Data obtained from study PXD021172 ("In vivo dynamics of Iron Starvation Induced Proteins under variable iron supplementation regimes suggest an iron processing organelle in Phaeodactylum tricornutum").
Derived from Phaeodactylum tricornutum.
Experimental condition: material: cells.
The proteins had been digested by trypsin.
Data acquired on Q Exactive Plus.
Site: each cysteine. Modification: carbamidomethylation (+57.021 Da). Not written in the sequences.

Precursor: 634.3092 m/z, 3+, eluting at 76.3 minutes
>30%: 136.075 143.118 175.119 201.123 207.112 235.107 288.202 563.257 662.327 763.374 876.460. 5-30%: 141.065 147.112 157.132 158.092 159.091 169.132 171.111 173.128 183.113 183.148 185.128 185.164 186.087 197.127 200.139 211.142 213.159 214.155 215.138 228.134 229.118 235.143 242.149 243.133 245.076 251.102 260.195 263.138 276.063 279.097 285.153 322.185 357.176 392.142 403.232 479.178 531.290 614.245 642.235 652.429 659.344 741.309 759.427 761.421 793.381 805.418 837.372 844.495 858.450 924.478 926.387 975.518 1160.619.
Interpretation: SFEDYVGQVLTVCDLR, probability 99%
Elemental formula: C83H129N21O28S
Calculated mass: 1899.9037 Da
Intensity explained: 74%
Bond coverage: 12 of 15
Protein match: SET domain-containing protein (PHATRDRAFT_42606, B7FNW8)
Location: 543-558
Species: Phaeodactylum tricornutum
Observed mass: 1899.906 Da
Order not fixed by the main ion series: S1-F2, E3-D4, G7-Q8
Marked peaks:
  175.119 y_1+ +R
  288.202 y_2+ +L
  403.232 y_3+ +D
  563.257 y_4+ +C
  662.327 y_5+ +V
  763.374 y_6+ +T
  876.460 y_7+ +L
  975.518 y_8+ +V
  1160.619 y_10+ +GQ
  235.107 b_2+ +SF
  479.178 b_4+ +ED
  642.235 b_5+ +Y
  741.309 b_6+ +V
  926.387 b_8+ +GQ
  158.092 y_1-NH3+
  858.450 y_7-H2O+
  207.112 a_2+
  614.245 a_5+
  173.128 internal-TV-CO
  183.113 internal-TV-H2O
  185.164 internal-VL-CO
  186.087 internal-GQ
  197.127 internal-LT-H2O
  200.139 internal-QV-CO
  201.123 internal-TV
  213.159 internal-VL
  215.138 internal-LT
  228.134 internal-QV
  229.118 internal-DL
  235.143 internal-YV-CO
  245.076 internal-ED
  251.102 internal-DY-CO
  263.138 internal-YV
  276.063 internal-CD
  279.097 internal-DY
  285.153 internal-VGQ
  392.142 internal-FED
  136.075 imm. Y